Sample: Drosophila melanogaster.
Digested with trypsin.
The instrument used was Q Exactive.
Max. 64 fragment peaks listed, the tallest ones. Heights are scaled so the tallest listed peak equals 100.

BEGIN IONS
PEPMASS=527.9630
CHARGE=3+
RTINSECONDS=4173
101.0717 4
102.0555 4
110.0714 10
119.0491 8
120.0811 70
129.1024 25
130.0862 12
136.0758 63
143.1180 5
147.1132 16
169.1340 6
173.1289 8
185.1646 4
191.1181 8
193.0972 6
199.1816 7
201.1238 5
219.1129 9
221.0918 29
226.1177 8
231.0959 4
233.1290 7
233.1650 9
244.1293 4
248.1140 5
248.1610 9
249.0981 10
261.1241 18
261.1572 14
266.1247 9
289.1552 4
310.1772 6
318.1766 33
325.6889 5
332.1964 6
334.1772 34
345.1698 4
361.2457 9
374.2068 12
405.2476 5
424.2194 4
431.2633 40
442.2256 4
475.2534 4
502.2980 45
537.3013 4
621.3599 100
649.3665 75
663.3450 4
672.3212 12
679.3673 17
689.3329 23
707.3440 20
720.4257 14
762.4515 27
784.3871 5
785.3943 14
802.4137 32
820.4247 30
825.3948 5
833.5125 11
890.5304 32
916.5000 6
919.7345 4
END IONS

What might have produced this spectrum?
QHPVTGSIIFALGNK
P(correct): 0.99

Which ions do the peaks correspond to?
a1	101.0717
immonium H	110.0714
immonium F	120.0811
y1-H2O	129.1024
y1-NH3	130.0862
y1	147.1132
int(VT-CO)	173.1289
int(FA-CO)	191.1181
int(VT)	201.1238
int(FA)	219.1129
y2-NH3	244.1293
b2-H2O	248.1140
b2-NH3	249.0981
y2	261.1572
b2	266.1247
y3	318.1766
int(IFA)	332.1964
b3-H2O	345.1698
y4	431.2633
y5	502.2980
y6	649.3665
b7-H2O	689.3329
b7	707.3440
y7	762.4515
b8-H2O	802.4137
b8	820.4247
b9-NH3	916.5000
Probably mixed in: YGLVPYLTK, 2+, precursor 527.30. Ions: b2 221.0918, y2 248.1610, b3 334.1772, y3 361.2457, y5 621.3599, y6 720.4257, y7 833.5125, y8 890.5304